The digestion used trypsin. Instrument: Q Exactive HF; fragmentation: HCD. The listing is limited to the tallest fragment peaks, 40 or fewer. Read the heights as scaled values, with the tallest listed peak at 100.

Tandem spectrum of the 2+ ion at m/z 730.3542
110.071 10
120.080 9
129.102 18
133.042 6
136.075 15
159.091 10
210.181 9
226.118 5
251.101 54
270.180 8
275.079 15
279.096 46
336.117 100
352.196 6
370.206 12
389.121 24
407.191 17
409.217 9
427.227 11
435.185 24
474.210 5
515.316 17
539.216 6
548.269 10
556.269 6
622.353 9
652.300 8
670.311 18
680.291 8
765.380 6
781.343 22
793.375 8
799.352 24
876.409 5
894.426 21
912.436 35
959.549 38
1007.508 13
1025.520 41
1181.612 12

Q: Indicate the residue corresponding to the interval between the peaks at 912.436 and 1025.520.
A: The observed gap, 113.084, agrees with the residue mass of leucine or isoleucine (L/I), 113.084.

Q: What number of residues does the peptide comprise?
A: It contains 13 residues.

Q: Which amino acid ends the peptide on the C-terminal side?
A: The residue is leucine or isoleucine (L/I).

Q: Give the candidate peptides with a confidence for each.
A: DYGVLLENEGHTL 0.99

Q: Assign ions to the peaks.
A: H immonium 110.071 | Y immonium 136.075 | a2 251.101 | int GVL 270.180 | b2 279.096 | b3 336.117 | y3-H2O 352.196 | y3 370.206 | a4 407.191 | y4-H2O 409.217 | y4 427.227 | b4 435.185 | b5 548.269 | y5 556.269 | y6-H2O 652.300 | y6 670.311 | y7-H2O 781.343 | y7 799.352 | y8-H2O 894.426 | y8 912.436 | y9-H2O 1007.508 | y9 1025.520 | y11 1181.612

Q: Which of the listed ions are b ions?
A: b2, b3, b4 and b5.